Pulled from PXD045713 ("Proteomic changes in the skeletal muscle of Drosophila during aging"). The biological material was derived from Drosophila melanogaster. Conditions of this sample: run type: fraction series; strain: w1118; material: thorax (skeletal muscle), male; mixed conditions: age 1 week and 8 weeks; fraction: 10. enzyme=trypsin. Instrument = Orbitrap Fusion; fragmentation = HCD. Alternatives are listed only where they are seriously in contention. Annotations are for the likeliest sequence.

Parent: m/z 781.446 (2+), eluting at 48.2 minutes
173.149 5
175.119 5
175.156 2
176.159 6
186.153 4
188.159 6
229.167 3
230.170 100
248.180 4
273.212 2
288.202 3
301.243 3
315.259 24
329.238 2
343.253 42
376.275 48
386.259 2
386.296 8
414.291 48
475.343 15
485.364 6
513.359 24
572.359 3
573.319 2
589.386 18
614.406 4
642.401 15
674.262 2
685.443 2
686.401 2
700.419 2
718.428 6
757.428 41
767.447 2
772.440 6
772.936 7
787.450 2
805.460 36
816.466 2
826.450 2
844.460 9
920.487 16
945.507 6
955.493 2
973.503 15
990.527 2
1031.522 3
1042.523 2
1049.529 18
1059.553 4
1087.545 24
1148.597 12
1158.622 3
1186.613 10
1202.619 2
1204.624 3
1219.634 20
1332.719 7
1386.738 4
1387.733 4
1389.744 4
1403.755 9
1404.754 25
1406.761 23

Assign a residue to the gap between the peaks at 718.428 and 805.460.
For a gap of 87.032, the match is serine (S), with residue mass 87.032.

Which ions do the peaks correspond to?
- cleaved tag, 230.170
- b2, 414.291
- y1, 376.275
- b1, 343.253
- b5, 757.428
- y5, 805.460
- a1, 315.259
- b3, 513.359
- b8, 1087.545
- y9, 1219.634
- y3, 589.386
- y7, 1049.529
- y6, 920.487
- b4, 642.401
- b7, 973.503
- y2, 475.343
- y8, 1148.597
- b9, 1186.613
- b6, 844.460
- a2, 386.296
- prec-NH3^2, 772.936
- a3, 485.364
- y4, 718.428
- a7, 945.507
- prec-H2O^2, 772.440
- a8, 1059.553
- a4, 614.406
- y7-H2O, 1031.522
- a9, 1158.622
- y3-NH3, 572.359
- b6-H2O, 826.450
- y4-H2O, 700.419
- a6, 816.466
- y5-H2O, 787.450
- b7-H2O, 955.493

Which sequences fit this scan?
(+229.16)-LAVEDSENVK(+229.16) [very high, 99%]

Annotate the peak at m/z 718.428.
The peak at m/z 718.428 comes from y4, that is, the last 4 residues (ENVK), charge 1+.

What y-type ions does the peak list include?
y1, y2, y3, y4, y5, y6, y7, y8 and y9.

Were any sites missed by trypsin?
None present.

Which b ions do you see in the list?
b1, b2, b3, b4, b5, b6, b7, b8 and b9.